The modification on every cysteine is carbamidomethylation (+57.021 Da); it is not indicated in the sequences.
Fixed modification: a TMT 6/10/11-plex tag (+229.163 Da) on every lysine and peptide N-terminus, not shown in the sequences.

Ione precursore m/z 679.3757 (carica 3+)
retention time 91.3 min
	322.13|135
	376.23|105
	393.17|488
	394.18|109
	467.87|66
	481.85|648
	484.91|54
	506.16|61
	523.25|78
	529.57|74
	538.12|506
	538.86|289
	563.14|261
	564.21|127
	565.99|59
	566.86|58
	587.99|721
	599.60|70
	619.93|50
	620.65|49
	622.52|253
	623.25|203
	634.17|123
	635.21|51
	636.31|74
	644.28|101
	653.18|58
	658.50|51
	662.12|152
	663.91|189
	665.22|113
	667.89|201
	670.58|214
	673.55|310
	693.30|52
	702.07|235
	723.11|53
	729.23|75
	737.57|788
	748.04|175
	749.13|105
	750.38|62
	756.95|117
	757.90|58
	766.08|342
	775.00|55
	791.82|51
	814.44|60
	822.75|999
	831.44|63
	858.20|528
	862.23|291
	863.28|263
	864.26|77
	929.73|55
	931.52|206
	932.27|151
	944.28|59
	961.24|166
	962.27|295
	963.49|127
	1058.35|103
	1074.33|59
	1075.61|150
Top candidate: EYGGLNVLVNNAGIAFR [0.99]
Elemental formula: C89[13C]4H147N24[15N]O26
Theoretical neutral mass: 2035.1054 Da
Error: -0.0 ppm
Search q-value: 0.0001
Organism: Mus musculus
Interpreted peaks:
	322.13|135 "y2"
	376.23|105 "unassigned"
	393.17|488 "y3"
	394.18|109 "y3 M+1"
	467.87|66 "unassigned"
	481.85|648 "unassigned"
	484.91|54 "unassigned"
	506.16|61 "y4"
	523.25|78 "unassigned"
	529.57|74 "unassigned"
	538.12|506 "b8++ or y10++"
	538.86|289 "unassigned"
	563.14|261 "y5"
	564.21|127 "y5 M+1"
	565.99|59 "unassigned"
	566.86|58 "unassigned"
	587.99|721 "b9++"
	599.60|70 "unassigned"
	619.93|50 "unassigned"
	620.65|49 "unassigned"
	622.52|253 "unassigned"
	623.25|203 "unassigned"
	634.17|123 "y6"
	635.21|51 "y6 M+1"
	636.31|74 "unassigned"
	644.28|101 "y12++"
	653.18|58 "unassigned"
	658.50|51 "unassigned"
	662.12|152 "unassigned"
	663.91|189 "unassigned"
	665.22|113 "unassigned"
	667.89|201 "unassigned"
	670.58|214 "unassigned"
	673.55|310 "parent-H2O+++"
	693.30|52 "unassigned"
	702.07|235 "b11++"
	723.11|53 "unassigned"
	729.23|75 "y14++"
	737.57|788 "b12++"
	748.04|175 "unassigned"
	749.13|105 "unassigned"
	750.38|62 "unassigned"
	756.95|117 "b13-H2O++"
	757.90|58 "unassigned"
	766.08|342 "b13++"
	775.00|55 "unassigned"
	791.82|51 "unassigned"
	814.44|60 "unassigned"
	822.75|999 "b14++"
	831.44|63 "unassigned"
	858.20|528 "b15++"
	862.23|291 "y8"
	863.28|263 "unassigned"
	864.26|77 "unassigned"
	929.73|55 "unassigned"
	931.52|206 "b16++"
	932.27|151 "unassigned"
	944.28|59 "unassigned"
	961.24|166 "y9"
	962.27|295 "b7"
	963.49|127 "unassigned"
	1058.35|103 "b8-NH3"
	1074.33|59 "y10"
	1075.61|150 "unassigned"

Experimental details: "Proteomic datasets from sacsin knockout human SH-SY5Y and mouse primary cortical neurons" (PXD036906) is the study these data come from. The sample was obtained from Mus musculus. Proteins were digested with trypsin. Fragmentation type: CID. MS2 resolution: low (0.5 m/z tolerance).